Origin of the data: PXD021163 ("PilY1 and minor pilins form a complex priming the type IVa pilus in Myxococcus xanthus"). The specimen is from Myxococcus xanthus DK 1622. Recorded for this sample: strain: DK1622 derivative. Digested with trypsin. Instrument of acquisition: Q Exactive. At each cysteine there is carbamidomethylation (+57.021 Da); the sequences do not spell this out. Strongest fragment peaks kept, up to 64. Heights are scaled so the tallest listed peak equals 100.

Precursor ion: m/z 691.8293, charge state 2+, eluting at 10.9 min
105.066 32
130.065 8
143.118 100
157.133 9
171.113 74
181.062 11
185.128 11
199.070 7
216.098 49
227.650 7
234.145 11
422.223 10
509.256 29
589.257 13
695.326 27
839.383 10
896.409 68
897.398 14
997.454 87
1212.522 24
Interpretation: AVSQTGGSWSSTSK, probability 99%
Mods: none; Chemical formula: C57H91N17O23; Theoretical neutral mass: 1381.6474 Da; Bonds covered: 8 of 13; From protein: SbsA Ig-like domain-containing protein (MXAN_5408, Q1D1B8); Measured neutral mass: 1381.644 Da; Residues the ladder does not order: A1-V2, S3-Q4, G7-S8, S11-T12, S13-K14
Peak annotations: a2+ at 143.118, b2+ at 171.113, int. SQ at 216.098, y2+ at 234.145, y4+ at 422.223, y5+ at 509.256, y6+ at 695.326, y8+ at 839.383, y9+ at 896.409, y10+ at 997.454